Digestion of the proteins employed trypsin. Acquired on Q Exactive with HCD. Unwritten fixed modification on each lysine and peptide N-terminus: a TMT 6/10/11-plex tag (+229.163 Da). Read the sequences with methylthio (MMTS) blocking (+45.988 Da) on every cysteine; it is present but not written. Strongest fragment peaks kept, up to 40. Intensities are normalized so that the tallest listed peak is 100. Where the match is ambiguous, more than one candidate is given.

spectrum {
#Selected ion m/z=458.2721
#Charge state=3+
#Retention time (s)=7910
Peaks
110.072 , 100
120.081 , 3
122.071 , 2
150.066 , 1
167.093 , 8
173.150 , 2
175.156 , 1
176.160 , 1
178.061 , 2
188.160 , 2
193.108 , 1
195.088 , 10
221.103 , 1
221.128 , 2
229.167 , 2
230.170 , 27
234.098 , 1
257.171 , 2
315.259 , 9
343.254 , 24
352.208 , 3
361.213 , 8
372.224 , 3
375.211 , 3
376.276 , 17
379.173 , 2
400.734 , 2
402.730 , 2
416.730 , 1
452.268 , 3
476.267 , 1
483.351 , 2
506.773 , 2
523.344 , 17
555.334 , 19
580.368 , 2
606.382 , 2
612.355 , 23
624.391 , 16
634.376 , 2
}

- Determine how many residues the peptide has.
  8 residues in total.

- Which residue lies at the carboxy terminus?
  Lysine, K.

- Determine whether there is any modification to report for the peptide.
  No modifications to list.

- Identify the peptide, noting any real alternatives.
  1) LPDGHTFK (99%)

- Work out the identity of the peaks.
  110.072: H immonium | 120.081: F immonium | 167.093: int(GH-CO) | 195.088: int(GH) | 230.170: intact tag | 315.259: a1 | 343.254: b1 | 372.224: y4-H2O^2 | 375.211: b5^2 | 376.276: y1 | 400.734: y5-H2O^2 | 416.730: b6-H2O^2 | 452.268: precursor-H2O^3 | 506.773: y7-H2O^2 | 523.344: y2 | 555.334: b3 | 606.382: y3-H2O | 612.355: b4 | 624.391: y3